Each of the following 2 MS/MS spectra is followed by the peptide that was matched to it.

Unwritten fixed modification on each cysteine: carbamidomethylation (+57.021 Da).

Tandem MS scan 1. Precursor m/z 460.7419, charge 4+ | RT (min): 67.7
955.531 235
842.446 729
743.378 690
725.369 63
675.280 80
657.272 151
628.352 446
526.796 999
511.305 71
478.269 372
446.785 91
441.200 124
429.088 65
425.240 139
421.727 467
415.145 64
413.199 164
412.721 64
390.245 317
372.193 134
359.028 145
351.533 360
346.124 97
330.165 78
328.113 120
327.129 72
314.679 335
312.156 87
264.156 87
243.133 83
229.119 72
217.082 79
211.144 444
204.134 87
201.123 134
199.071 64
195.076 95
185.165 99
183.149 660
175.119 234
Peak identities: 175.119 (y1), 183.149 (internal LP-CO), 199.071 (internal TN(deam)-H2O), 201.123 (internal SL), 211.144 (internal LP), 217.082 (internal TN(deam)), 229.119 (internal N(deam)L), 243.133 (internal LE), 264.156 (y4^2), 312.156 (internal TN(deam)L-H2O), 314.679 (y5^2), 328.113 (b3-H2O), 330.165 (internal TN(deam)L), 346.124 (b3), 351.533 (y9^3), 372.193 (y6^2), 390.245 (y3), 412.721 (y7-H2O^2), 421.727 (y7^2), 425.240 (internal PLVD), 441.200 (b4-H2O), 478.269 (y8^2), 526.796 (y9^2), 628.352 (y5), 657.272 (b6-H2O), 675.280 (b6), 725.369 (y6-H2O), 743.378 (y6), 842.446 (y7), 955.531 (y8)
Suggested sequence: ETN(deam)LESLPLVDTHSKR [0.95]
Intensity explained: 89% | Bond coverage: 10 of 15 | Source protein: Vimentin (Vim, P20152) | Order not shown by the fragments: E1-N3, L4-S6, S14-K15

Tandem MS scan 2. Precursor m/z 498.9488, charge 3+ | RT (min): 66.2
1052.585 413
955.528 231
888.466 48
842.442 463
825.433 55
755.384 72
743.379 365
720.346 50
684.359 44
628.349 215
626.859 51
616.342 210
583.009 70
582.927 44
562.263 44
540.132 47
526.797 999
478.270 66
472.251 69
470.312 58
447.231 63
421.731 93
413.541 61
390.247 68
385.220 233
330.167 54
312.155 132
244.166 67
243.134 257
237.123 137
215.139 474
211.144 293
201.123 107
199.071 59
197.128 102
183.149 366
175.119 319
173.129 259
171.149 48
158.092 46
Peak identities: 158.092 (y1-NH3), 173.129 (internal SL-CO), 175.119 (y1), 183.149 (internal LP-CO), 201.123 (internal SL), 211.144 (internal LP), 215.139 (a2), 243.134 (b2), 312.155 (b3-H2O), 330.167 (b3), 390.247 (y3), 421.731 (y7^2), 478.270 (y8^2), 526.797 (y9^2), 626.859 (y11^2), 628.349 (y5), 743.379 (y6), 842.442 (y7), 955.528 (y8), 1052.585 (y9)
Suggested sequence: LESLPLVDTHSKR [0.99]
Intensity explained: 77% | Bond coverage: 9 of 12 | Source protein: Vimentin (Vim, P20152) | Order not shown by the fragments: L1-E2, T9-H10, S11-K12

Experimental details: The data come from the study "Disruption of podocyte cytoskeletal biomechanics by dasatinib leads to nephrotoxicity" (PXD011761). The sample originates from Mus musculus. Experimental condition: strain: conditionally immortalized mouse podocyte line; material: differentiated podocytes (cultured cells); treatment: dasatinib; dose: 2 µM; time: 1 h treatment; extract: phosphotyrosine immunoprecipitation, in-gel trypsin digest. Proteins were proteolysed with trypsin. Instrument used: Q Exactive.